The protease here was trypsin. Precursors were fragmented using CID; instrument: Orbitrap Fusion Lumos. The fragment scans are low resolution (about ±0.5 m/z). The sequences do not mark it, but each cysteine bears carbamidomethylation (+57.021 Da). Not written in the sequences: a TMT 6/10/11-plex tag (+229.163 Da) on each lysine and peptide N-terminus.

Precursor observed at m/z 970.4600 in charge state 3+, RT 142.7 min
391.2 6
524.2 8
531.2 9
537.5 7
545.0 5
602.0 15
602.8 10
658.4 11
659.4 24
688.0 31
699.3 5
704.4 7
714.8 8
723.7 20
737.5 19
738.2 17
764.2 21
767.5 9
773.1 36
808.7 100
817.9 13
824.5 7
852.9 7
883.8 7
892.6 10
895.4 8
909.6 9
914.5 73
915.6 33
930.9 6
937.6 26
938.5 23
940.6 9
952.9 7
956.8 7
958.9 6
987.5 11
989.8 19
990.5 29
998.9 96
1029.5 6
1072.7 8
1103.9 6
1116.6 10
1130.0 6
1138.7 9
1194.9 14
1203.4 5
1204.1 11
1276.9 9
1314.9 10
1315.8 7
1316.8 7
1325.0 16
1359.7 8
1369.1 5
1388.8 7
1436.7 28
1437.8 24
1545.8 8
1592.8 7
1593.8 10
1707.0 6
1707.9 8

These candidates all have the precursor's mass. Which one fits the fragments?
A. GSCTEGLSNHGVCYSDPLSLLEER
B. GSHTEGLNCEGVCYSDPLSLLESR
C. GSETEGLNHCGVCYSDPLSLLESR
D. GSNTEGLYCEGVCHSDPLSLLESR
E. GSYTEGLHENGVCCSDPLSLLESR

Candidate E, GSYTEGLHENGVCCSDPLSLLESR.

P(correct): 99%
Fragment ions: 391.2 -> y3; 537.5 -> b3; 658.4 -> y17^3+; 659.4 -> b10^2+; 688.0 -> b11^2+; 704.4 -> y6; 737.5 -> b12^2+; 767.5 -> b5; 808.7 -> b13-18^2+; 824.5 -> b6; 909.6 -> y16-18^2+ or a7; 914.5 -> y8; 915.6 -> y8 iso1; 937.6 -> b7; 998.9 -> b16^2+; 1029.5 -> y9; 1103.9 -> b18^2+; 1116.6 -> y10; 1194.9 -> b20-18^2+; 1276.9 -> y11; 1325.0 -> b22^2+; 1436.7 -> y12; 1437.8 -> y12 iso1; 1592.8 -> y14; 1707.0 -> y15; 1707.9 -> y15 iso1